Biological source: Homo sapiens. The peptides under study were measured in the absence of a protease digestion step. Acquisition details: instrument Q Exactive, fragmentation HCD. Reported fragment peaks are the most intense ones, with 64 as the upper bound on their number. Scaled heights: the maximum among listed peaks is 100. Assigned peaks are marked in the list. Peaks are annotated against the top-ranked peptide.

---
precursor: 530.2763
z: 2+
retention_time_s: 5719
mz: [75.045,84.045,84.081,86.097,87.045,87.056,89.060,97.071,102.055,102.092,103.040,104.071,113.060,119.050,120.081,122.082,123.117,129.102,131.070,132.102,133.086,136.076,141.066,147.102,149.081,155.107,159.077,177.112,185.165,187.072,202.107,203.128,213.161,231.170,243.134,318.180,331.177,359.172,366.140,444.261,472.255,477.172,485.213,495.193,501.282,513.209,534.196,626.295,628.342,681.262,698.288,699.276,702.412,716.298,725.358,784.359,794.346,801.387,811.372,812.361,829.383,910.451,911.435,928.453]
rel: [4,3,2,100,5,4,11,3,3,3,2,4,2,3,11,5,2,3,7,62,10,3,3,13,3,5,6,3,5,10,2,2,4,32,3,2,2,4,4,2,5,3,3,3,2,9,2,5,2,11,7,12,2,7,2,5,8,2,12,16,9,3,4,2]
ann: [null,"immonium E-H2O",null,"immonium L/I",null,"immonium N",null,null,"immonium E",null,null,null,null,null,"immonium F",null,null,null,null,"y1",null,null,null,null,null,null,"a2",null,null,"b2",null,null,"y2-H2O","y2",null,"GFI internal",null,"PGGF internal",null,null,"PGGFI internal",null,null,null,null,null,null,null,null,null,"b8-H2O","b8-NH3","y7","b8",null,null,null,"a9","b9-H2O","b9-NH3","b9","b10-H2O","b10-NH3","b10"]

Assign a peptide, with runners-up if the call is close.
1. GENGPGGFIVL [0.99]

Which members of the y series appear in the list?
y1, y2 and y7.

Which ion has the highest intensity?
At m/z 86.097 the ion is immonium L/I, which denotes the immonium ion of leucine or isoleucine.

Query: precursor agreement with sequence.
Theoretical m/z 530.2771; mass error -1.5 ppm.